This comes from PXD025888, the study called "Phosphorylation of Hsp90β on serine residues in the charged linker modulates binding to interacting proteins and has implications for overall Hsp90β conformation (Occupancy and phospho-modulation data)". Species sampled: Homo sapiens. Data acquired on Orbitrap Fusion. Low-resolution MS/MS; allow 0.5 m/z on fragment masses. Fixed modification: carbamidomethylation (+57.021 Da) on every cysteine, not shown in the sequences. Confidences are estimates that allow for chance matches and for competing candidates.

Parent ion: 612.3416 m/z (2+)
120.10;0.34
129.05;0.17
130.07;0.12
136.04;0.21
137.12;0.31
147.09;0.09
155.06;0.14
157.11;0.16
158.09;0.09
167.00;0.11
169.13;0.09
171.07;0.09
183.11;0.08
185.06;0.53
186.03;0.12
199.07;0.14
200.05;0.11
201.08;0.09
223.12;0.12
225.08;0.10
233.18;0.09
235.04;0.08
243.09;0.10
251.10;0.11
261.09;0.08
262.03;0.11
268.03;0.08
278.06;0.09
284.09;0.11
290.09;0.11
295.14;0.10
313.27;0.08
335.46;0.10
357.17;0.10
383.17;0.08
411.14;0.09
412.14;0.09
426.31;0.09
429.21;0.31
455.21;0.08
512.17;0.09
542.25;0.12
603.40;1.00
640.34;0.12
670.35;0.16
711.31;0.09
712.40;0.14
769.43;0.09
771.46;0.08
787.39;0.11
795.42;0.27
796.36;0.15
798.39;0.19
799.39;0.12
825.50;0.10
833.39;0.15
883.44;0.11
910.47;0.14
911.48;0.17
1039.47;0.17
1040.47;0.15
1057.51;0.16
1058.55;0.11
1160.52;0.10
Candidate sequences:
  R[Label:13C(6)15N(4)]FDLQQLQR[Label:13C(6)15N(4)] - secure
Modified residues: a heavy SILAC label on R1 and a heavy SILAC label on R9
Molecular formula: C40[13C]12H86N10[15N]8O15
Precursor error: +0.1 ppm
Share of listed intensity explained: 49%
Bonds covered: 8 of 8
Protein match: Protein CASP (CUX1, Q13948)
Location: 14-22
Ion assignments: 185.06: y1, 313.27: y2, 426.31: y3, 795.42: y6, 910.47: y7, 1057.51: y8, 429.21: b3, 542.25: b4, 670.35: b5, 798.39: b6, 911.48: b7, 1039.47: b8, 167.00: y1-H2O, 295.14: y2-H2O, 411.14: b3-H2O, 412.14: b3-NH3, 883.44: a7, 603.40: parent-H2O^2+, 120.10: F immonium, 796.36: y6 13C, 799.39: b6 13C, 1058.55: y8 13C